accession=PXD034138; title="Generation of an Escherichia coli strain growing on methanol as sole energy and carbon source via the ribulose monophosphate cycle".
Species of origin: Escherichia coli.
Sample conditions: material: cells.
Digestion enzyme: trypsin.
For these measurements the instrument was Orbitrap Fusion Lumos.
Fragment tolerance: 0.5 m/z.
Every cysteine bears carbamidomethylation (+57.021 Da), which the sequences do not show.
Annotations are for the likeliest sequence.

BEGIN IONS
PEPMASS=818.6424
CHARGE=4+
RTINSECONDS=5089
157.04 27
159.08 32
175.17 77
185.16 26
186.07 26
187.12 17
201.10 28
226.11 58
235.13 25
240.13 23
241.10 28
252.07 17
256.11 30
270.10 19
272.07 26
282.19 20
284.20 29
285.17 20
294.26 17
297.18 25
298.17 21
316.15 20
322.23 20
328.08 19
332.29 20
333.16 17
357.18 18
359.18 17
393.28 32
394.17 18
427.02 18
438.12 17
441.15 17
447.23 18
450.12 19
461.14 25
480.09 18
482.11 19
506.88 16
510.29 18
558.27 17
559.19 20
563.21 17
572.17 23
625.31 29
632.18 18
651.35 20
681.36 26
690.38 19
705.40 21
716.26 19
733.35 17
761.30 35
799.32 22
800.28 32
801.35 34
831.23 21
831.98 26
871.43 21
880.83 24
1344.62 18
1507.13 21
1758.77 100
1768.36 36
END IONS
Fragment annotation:
mz,ion
175.17,y(1)
333.16,y(3)
461.14,y(5)
705.40,y(7)
831.23,y(18) 2+
1758.77,y(19)
272.07,b(2)
510.29,b(4)
256.11,b(4) 2+
761.30,b(6)
480.09,b(8) 2+
157.04,y(1)-H2O
316.15,y(3)-NH3
1344.62,y(14)-NH3
572.17,b(10) 2+ or y(6)-H2O
681.36,y(14) 2+ or y(21) 3+
159.08,W immonium
Peptide call: (+43.01)-VETHNHPTAISPWPGAATGSGGEIRDEGATGR (35%)